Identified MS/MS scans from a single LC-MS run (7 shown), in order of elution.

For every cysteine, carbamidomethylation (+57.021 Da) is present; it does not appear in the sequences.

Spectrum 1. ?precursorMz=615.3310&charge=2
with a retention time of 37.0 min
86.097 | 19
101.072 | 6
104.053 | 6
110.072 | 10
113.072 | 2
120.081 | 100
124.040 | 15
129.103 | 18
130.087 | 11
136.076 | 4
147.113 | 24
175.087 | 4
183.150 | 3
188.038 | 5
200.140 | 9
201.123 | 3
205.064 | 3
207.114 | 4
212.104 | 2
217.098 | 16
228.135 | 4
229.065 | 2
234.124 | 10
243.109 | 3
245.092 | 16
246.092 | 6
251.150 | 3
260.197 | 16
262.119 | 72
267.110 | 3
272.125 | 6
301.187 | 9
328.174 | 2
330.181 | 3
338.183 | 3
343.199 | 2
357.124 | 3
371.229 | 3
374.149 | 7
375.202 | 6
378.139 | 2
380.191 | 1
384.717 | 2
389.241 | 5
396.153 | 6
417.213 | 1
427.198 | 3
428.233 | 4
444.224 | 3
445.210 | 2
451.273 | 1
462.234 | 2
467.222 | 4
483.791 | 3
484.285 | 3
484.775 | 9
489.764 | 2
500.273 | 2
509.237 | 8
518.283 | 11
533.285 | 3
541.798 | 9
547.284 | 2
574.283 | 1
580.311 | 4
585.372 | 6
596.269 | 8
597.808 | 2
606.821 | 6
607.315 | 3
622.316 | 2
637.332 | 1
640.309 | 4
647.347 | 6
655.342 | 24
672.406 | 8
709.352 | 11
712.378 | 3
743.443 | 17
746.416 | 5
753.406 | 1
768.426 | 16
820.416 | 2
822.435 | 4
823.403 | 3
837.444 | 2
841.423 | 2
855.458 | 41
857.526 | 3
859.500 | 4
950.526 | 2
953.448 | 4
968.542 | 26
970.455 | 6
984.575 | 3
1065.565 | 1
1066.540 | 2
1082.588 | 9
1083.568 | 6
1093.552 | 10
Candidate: FNLSLHEELK
Chance of being right: 99%
Assignments:
| m/z | ion |
|---|---|
| 147.11 | y1 |
| 260.20 | y2 |
| 389.24 | y3 |
| 518.28 | y4 |
| 655.34 | y5 |
| 328.17 | y5++ |
| 768.43 | y6 |
| 384.72 | y6++ |
| 855.46 | y7 |
| 428.23 | y7++ |
| 968.54 | y8 |
| 484.78 | y8++ |
| 1082.59 | y9 |
| 541.80 | y9++ |
| 262.12 | b2 |
| 375.20 | b3 |
| 462.23 | b4 |
| 712.38 | b6 |
| 841.42 | b7 |
| 129.10 | y1-H2O |
| 130.09 | y1-NH3 |
| 371.23 | y3-H2O |
| 500.27 | y4-H2O |
| 637.33 | y5-H2O |
| 837.44 | y7-H2O |
| 950.53 | y8-H2O |
| 245.09 | b2-NH3 |
| 444.22 | b4-H2O |
| 445.21 | b4-NH3 |
| 823.40 | b7-H2O |
| 234.12 | a2 |
| 606.82 | parent-NH3++ |
| 200.14 | internal-NL-CO |
| 201.12 | internal-LS |
| 228.14 | internal-NL |
| 251.15 | internal-LH |
| 267.11 | internal-HE |
| 338.18 | internal-SLH |
| 378.14 | internal-HEE-H2O |
| 380.19 | internal-LHE |
| 396.15 | internal-HEE |
| 451.27 | internal-LSLH |
| 467.22 | internal-SLHE |
| 509.24 | internal-LHEE |
| 86.10 | Imm-L/I |
| 110.07 | Imm-H |
| 120.08 | Imm-F |
| 246.09 | b2-NH3 isotope |
| 607.32 | parent-NH3++ isotope |

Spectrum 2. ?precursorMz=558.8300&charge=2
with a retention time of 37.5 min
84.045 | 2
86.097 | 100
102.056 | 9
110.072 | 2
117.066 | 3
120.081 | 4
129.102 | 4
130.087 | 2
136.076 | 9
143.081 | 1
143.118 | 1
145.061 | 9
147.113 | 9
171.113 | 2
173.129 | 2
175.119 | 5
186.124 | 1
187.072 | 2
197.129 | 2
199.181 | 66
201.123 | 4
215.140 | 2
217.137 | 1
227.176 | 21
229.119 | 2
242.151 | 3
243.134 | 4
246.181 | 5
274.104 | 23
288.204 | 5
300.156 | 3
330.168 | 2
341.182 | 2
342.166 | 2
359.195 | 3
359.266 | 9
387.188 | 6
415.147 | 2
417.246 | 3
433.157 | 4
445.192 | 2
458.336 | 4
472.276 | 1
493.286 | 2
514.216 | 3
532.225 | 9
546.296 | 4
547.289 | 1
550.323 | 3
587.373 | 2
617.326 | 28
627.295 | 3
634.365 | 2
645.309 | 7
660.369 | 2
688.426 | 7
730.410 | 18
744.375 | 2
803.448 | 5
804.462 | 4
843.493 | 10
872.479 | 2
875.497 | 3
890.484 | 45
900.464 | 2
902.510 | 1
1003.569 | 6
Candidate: LLSDTEVLVK
Chance of being right: 99%
Assignments:
| m/z | ion |
|---|---|
| 147.11 | y1 |
| 246.18 | y2 |
| 359.27 | y3 |
| 458.34 | y4 |
| 587.37 | y5 |
| 688.43 | y6 |
| 803.45 | y7 |
| 890.48 | y8 |
| 1003.57 | y9 |
| 227.18 | b2 |
| 129.10 | y1-H2O |
| 130.09 | y1-NH3 |
| 872.48 | y8-H2O |
| 493.29 | y9-H2O++ |
| 199.18 | a2 |
| 173.13 | internal-LS-CO |
| 201.12 | internal-LS |
| 229.12 | internal-EV |
| 330.17 | internal-TEV |
| 433.16 | internal-SDTE |
| 445.19 | internal-DTEV |
| 84.05 | Imm-E-H2O |
| 86.10 | Imm-L/I |
| 102.06 | Imm-E |
| 804.46 | y7 isotope |

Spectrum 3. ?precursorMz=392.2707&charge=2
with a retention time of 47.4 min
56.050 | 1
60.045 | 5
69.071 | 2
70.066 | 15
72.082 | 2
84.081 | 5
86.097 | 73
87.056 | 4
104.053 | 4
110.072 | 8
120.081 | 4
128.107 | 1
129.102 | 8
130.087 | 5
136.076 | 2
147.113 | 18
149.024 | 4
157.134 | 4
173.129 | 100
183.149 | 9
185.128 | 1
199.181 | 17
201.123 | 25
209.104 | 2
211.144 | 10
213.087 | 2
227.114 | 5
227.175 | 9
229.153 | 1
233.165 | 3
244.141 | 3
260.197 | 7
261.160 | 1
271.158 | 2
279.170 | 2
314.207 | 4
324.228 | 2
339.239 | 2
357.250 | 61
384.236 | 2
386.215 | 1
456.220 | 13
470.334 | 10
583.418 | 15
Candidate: SLLIPLK
Chance of being right: 99%
Assignments:
| m/z | ion |
|---|---|
| 147.11 | y1 |
| 260.20 | y2 |
| 357.25 | y3 |
| 470.33 | y4 |
| 583.42 | y5 |
| 201.12 | b2 |
| 314.21 | b3 |
| 129.10 | y1-H2O |
| 130.09 | y1-NH3 |
| 339.24 | y3-H2O |
| 60.05 | a1 |
| 173.13 | a2 |
| 183.15 | internal-IP-CO |
| 199.18 | internal-LL-CO |
| 211.14 | internal-IP |
| 227.18 | internal-LL |
| 324.23 | internal-LIP |
| 70.07 | Imm-P |
| 84.08 | Imm-K-NH3 |
| 86.10 | Imm-L/I |

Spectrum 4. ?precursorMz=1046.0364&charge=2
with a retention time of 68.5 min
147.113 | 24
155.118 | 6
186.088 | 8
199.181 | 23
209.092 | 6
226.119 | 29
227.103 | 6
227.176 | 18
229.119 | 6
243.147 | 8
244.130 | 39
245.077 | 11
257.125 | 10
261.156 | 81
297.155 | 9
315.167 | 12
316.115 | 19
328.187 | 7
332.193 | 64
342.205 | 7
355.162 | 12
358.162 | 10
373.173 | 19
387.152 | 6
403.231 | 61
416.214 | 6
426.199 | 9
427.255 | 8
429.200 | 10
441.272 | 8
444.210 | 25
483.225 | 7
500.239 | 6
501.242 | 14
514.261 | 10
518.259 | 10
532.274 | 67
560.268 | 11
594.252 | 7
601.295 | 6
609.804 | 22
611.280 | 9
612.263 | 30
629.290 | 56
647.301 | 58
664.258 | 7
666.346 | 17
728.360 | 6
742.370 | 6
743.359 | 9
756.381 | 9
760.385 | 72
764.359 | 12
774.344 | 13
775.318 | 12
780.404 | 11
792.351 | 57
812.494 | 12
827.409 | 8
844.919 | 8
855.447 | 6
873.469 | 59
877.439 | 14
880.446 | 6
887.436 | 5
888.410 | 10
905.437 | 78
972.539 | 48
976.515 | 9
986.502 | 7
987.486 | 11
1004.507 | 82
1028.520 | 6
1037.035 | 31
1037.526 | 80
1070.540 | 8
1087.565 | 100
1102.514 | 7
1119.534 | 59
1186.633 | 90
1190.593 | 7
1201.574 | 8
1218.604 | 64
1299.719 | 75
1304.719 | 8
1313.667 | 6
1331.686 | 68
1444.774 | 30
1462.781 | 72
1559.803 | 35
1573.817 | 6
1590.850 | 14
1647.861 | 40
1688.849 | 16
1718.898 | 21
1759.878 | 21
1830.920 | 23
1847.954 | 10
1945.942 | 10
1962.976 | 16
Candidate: KDEAGQYLVDVILDEAANK
Chance of being right: 99%
Assignments:
| m/z | ion |
|---|---|
| 147.11 | y1 |
| 261.16 | y2 |
| 332.19 | y3 |
| 403.23 | y4 |
| 532.27 | y5 |
| 647.30 | y6 |
| 760.39 | y7 |
| 873.47 | y8 |
| 972.54 | y9 |
| 1087.57 | y10 |
| 1186.63 | y11 |
| 1299.72 | y12 |
| 1462.78 | y13 |
| 1590.85 | y14 |
| 1647.86 | y15 |
| 1718.90 | y16 |
| 1847.95 | y17 |
| 1962.98 | y18 |
| 244.13 | b2 |
| 373.17 | b3 |
| 444.21 | b4 |
| 629.29 | b6 |
| 792.35 | b7 |
| 905.44 | b8 |
| 1004.51 | b9 |
| 1119.53 | b10 |
| 560.27 | b10++ |
| 1218.60 | b11 |
| 609.80 | b11++ |
| 1331.69 | b12 |
| 666.35 | b12++ |
| 1444.77 | b13 |
| 1559.80 | b14 |
| 780.40 | b14++ |
| 1688.85 | b15 |
| 844.92 | b15++ |
| 1759.88 | b16 |
| 880.45 | b16++ |
| 1830.92 | b17 |
| 243.15 | y2-H2O |
| 315.17 | y3-NH3 |
| 514.26 | y5-H2O |
| 742.37 | y7-H2O |
| 743.36 | y7-NH3 |
| 1070.54 | y10-NH3 |
| 1573.82 | y14-NH3 |
| 1945.94 | y18-NH3 |
| 226.12 | b2-H2O |
| 227.10 | b2-NH3 |
| 355.16 | b3-H2O |
| 426.20 | b4-H2O |
| 483.23 | b5-H2O |
| 611.28 | b6-H2O |
| 612.26 | b6-NH3 |
| 774.34 | b7-H2O |
| 887.44 | b8-H2O |
| 888.41 | b8-NH3 |
| 986.50 | b9-H2O |
| 987.49 | b9-NH3 |
| 1102.51 | b10-NH3 |
| 1201.57 | b11-NH3 |
| 601.30 | b11-NH3++ |
| 1313.67 | b12-H2O |
| 416.21 | a4 |
| 764.36 | a7 |
| 877.44 | a8 |
| 976.52 | a9 |
| 1190.59 | a11 |
| 1037.04 | parent-H2O++ |
| 1037.53 | parent-NH3++ |
| 186.09 | internal-GQ |
| 199.18 | internal-IL-CO |
| 227.18 | internal-IL |
| 229.12 | internal-LD |
| 245.08 | internal-DE |
| 257.13 | internal-AGQ |
| 316.12 | internal-DEA |
| 328.19 | internal-LVD |
| 342.21 | internal-ILD |
| 358.16 | internal-LDE |
| 387.15 | internal-DEAA |
| 427.26 | internal-LVDV |
| 429.20 | internal-LDEA |
| 441.27 | internal-DVIL |

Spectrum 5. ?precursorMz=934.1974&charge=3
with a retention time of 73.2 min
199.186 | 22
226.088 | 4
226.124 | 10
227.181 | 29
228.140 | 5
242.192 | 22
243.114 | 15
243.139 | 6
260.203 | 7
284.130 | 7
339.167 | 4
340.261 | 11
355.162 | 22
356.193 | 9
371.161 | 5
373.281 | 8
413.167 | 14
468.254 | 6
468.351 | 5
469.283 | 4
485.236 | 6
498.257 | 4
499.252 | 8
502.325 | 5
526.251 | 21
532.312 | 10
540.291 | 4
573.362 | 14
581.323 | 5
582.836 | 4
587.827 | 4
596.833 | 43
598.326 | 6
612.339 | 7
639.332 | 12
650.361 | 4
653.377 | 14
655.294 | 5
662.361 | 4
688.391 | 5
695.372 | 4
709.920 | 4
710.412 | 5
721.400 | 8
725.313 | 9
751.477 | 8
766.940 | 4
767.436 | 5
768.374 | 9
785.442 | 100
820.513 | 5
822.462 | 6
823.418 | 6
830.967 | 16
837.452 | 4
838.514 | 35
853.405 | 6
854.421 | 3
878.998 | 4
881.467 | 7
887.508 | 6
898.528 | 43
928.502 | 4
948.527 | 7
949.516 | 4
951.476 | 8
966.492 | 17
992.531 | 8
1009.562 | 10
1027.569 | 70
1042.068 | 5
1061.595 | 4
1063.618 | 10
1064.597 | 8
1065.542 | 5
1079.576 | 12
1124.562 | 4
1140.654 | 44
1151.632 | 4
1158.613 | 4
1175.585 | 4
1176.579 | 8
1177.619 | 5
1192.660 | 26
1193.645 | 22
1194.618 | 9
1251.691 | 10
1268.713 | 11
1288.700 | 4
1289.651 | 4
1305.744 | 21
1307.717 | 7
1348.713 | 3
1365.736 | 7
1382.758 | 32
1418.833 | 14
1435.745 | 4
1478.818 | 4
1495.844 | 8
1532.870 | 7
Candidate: LILKPDASPQELLNQLELPDAEIIK
Chance of being right: 99%
Assignments:
| m/z | ion |
|---|---|
| 373.28 | y3 |
| 502.33 | y4 |
| 573.36 | y5 |
| 688.39 | y6 |
| 785.44 | y7 |
| 898.53 | y8 |
| 1027.57 | y9 |
| 1140.65 | y10 |
| 1268.71 | y11 |
| 1382.76 | y12 |
| 1495.84 | y13 |
| 340.26 | b3 |
| 468.35 | b4 |
| 751.48 | b7 |
| 838.51 | b8 |
| 1063.62 | b10 |
| 532.31 | b10++ |
| 1192.66 | b11 |
| 596.83 | b11++ |
| 1305.74 | b12 |
| 653.38 | b12++ |
| 1418.83 | b13 |
| 709.92 | b13++ |
| 1532.87 | b14 |
| 766.94 | b14++ |
| 830.97 | b15++ |
| 887.51 | b16++ |
| 242.19 | y2-H2O |
| 767.44 | y7-H2O |
| 1009.56 | y9-H2O |
| 1251.69 | y11-NH3 |
| 1365.74 | y12-NH3 |
| 1478.82 | y13-NH3 |
| 1158.61 | y21-NH3++ |
| 587.83 | b11-H2O++ |
| 822.46 | b15-NH3++ |
| 879.00 | b16-NH3++ |
| 243.11 | internal-NQ |
| 243.14 | internal-EL |
| 284.13 | internal-PDA |
| 355.16 | internal-PQE |
| 356.19 | internal-LNQ |
| 371.16 | internal-PDAS |
| 413.17 | internal-PDAE |
| 468.25 | internal-PQEL |
| 469.28 | internal-LLNQ |
| 485.24 | internal-NQLE |
| 526.25 | internal-PDAEI |
| 581.32 | internal-PQELL |
| 639.33 | internal-PDAEII |
| 695.37 | internal-PQELLN |
| 710.41 | b13++ isotope |
| 1193.65 | b11 isotope |

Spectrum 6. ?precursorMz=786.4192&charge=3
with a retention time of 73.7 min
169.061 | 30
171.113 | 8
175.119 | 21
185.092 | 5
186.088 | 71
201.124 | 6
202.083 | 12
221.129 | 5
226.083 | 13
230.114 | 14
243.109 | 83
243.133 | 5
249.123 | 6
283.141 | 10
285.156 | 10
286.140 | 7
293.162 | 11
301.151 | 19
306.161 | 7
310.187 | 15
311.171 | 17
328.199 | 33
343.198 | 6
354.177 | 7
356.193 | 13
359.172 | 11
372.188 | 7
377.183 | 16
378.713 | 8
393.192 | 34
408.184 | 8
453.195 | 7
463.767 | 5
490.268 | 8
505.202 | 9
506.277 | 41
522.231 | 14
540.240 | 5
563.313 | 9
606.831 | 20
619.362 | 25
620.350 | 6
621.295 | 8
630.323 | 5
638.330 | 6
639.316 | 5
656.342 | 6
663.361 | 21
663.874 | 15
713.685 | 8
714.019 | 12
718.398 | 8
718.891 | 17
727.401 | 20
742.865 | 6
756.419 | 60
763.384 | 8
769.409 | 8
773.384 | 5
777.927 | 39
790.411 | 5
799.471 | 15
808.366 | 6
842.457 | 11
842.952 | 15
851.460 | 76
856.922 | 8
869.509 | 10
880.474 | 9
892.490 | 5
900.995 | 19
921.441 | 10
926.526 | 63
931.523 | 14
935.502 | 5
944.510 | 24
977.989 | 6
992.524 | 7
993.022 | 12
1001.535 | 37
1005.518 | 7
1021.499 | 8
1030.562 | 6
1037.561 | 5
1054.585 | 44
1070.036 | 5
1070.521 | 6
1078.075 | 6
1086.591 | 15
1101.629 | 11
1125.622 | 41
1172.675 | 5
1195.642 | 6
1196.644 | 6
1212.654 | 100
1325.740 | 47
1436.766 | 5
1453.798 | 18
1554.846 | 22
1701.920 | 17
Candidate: GQGINSVFTQLSAQGIHILSMR
Chance of being right: 99%
Assignments:
| m/z | ion |
|---|---|
| 175.12 | y1 |
| 306.16 | y2 |
| 393.19 | y3 |
| 506.28 | y4 |
| 619.36 | y5 |
| 310.19 | y5++ |
| 756.42 | y6 |
| 378.71 | y6++ |
| 869.51 | y7 |
| 926.53 | y8 |
| 463.77 | y8++ |
| 1054.59 | y9 |
| 1125.62 | y10 |
| 563.31 | y10++ |
| 1212.65 | y11 |
| 606.83 | y11++ |
| 1325.74 | y12 |
| 1453.80 | y13 |
| 727.40 | y13++ |
| 1554.85 | y14 |
| 777.93 | y14++ |
| 1701.92 | y15 |
| 851.46 | y15++ |
| 901.00 | y16++ |
| 944.51 | y17++ |
| 1001.54 | y18++ |
| 1086.59 | y20++ |
| 186.09 | b2 |
| 243.11 | b3 |
| 356.19 | b4 |
| 656.34 | b7 |
| 1037.56 | y9-NH3 |
| 1436.77 | y13-NH3 |
| 718.40 | y13-H2O++ |
| 718.89 | y13-NH3++ |
| 769.41 | y14-NH3++ |
| 842.46 | y15-H2O++ |
| 842.95 | y15-NH3++ |
| 892.49 | y16-NH3++ |
| 935.50 | y17-H2O++ |
| 992.52 | y18-H2O++ |
| 993.02 | y18-NH3++ |
| 1078.08 | y20-NH3++ |
| 169.06 | b2-NH3 |
| 226.08 | b3-NH3 |
| 540.24 | b6-NH3 |
| 638.33 | b7-H2O |
| 639.32 | b7-NH3 |
| 328.20 | a4 |
| 171.11 | internal-GI |
| 201.12 | internal-LS |
| 202.08 | internal-NS |
| 221.13 | internal-FT-CO |
| 230.11 | internal-TQ |
| 249.12 | internal-FT |
| 283.14 | internal-NSV-H2O |
| 285.16 | internal-GIN |
| 301.15 | internal-NSV |
| 343.20 | internal-TQL |
| 359.17 | internal-FTQ-H2O |
| 372.19 | internal-GINS |
| 377.18 | internal-FTQ |
| 490.27 | internal-FTQL |

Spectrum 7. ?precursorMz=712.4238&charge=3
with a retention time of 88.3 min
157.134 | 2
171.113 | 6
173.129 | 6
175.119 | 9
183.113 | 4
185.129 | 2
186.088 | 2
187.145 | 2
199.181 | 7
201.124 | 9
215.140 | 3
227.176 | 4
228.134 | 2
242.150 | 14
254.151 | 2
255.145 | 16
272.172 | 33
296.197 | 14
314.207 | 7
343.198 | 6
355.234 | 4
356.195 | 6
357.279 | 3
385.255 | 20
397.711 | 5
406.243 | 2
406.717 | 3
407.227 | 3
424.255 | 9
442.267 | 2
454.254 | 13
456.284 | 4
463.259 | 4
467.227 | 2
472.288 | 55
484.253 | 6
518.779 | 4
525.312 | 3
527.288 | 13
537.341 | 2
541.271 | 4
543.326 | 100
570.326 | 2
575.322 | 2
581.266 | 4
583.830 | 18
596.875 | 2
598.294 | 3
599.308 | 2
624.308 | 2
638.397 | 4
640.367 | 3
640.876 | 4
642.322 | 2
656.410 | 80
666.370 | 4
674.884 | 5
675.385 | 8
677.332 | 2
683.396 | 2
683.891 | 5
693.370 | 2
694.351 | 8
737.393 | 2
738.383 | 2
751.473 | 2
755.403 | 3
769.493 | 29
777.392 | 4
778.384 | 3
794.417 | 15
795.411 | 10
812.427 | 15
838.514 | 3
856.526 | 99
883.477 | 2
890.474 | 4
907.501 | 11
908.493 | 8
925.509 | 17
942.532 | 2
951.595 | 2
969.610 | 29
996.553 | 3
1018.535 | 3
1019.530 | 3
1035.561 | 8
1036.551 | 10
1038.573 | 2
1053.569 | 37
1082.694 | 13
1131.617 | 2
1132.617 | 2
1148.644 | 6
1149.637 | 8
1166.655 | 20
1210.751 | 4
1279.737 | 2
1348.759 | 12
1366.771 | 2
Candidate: GIGQQNLTIQLISLLASIPR
Chance of being right: 99%
Assignments:
| m/z | ion |
|---|---|
| 175.12 | y1 |
| 272.17 | y2 |
| 385.26 | y3 |
| 472.29 | y4 |
| 543.33 | y5 |
| 656.41 | y6 |
| 769.49 | y7 |
| 856.53 | y8 |
| 969.61 | y9 |
| 1082.69 | y10 |
| 1210.75 | y11 |
| 171.11 | b2 |
| 228.13 | b3 |
| 356.20 | b4 |
| 484.25 | b5 |
| 598.29 | b6 |
| 812.43 | b8 |
| 925.51 | b9 |
| 1053.57 | b10 |
| 1166.66 | b11 |
| 1279.74 | b12 |
| 1366.77 | b13 |
| 255.15 | y2-NH3 |
| 525.31 | y5-H2O |
| 638.40 | y6-H2O |
| 838.51 | y8-H2O |
| 951.60 | y9-H2O |
| 596.88 | y11-H2O++ |
| 467.23 | b5-NH3 |
| 581.27 | b6-NH3 |
| 693.37 | b7-H2O |
| 694.35 | b7-NH3 |
| 794.42 | b8-H2O |
| 907.50 | b9-H2O |
| 908.49 | b9-NH3 |
| 1035.56 | b10-H2O |
| 1036.55 | b10-NH3 |
| 1148.64 | b11-H2O |
| 1149.64 | b11-NH3 |
| 1348.76 | b13-H2O |
| 157.13 | internal-LA-CO |
| 173.13 | internal-IS-CO |
| 183.11 | internal-IS-H2O |
| 185.13 | internal-LA |
| 186.09 | internal-GQ |
| 187.15 | internal-LT-CO |
| 199.18 | internal-LI-CO |
| 201.12 | internal-IS |
| 215.14 | internal-LT |
| 227.18 | internal-LI |
| 242.15 | internal-IQ |
| 296.20 | internal-LIS-H2O |
| 314.21 | internal-LIS |
| 343.20 | internal-TIQ |
| 355.23 | internal-IQL |
| 442.27 | internal-NLTI |
| 456.28 | internal-LTIQ |
| 599.31 | b6 isotope |
| 795.41 | b8-H2O isotope |

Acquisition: The sample was prepared from Photorhabdus laumondii. For digestion, trypsin was used. Spectra from Q Exactive.